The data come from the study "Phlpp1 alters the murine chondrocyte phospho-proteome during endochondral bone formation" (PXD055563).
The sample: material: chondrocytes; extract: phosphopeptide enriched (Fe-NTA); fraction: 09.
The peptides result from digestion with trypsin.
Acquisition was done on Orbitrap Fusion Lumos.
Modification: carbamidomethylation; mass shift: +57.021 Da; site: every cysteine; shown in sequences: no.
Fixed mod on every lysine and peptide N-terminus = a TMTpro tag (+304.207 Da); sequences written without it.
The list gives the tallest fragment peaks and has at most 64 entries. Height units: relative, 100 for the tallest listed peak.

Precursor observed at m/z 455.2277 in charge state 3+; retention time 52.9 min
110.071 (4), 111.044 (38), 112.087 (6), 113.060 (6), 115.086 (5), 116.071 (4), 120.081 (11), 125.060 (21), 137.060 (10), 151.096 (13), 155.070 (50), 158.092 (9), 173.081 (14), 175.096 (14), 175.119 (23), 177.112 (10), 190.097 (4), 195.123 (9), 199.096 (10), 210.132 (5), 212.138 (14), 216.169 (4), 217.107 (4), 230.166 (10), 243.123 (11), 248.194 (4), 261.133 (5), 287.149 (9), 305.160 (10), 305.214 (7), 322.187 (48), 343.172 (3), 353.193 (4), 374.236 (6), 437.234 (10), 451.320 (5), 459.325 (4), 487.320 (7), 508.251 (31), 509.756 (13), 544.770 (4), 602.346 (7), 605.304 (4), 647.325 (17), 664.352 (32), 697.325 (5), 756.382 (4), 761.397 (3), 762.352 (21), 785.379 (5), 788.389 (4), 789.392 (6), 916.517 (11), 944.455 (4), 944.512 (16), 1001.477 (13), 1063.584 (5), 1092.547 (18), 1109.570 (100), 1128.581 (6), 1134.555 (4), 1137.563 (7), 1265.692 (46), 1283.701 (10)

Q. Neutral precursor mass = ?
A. The calculation (m/z − 1.00728) × 3 returns 1362.661 Da.

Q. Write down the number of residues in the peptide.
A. A total of 8 residues.

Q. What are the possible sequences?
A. S[+79.9663]LDRGEFR
Match confidence: 99%
Next best: none

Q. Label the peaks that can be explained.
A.
mz,ion
322.187,y2
664.352,y5
508.251,y4
175.119,y1
762.352,y6-NH3
647.325,y5-NH3
944.512,b6-H3PO4
120.081,imm F
305.160,y2-NH3
158.092,y1-NH3
487.320,b2-H3PO4
305.214,tag ion
602.346,b3-H3PO4
112.087,imm R-NH3
343.172,int(RGE)

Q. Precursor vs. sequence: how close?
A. The m/z should be 455.2279 in theory, so the error is -0.4 ppm.

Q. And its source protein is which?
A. Unconventional myosin-Ic (Myo1c, Q9WTI7), residues 536 to 543.

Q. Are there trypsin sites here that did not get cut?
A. Yes, 1; the enzyme did not cut after R4.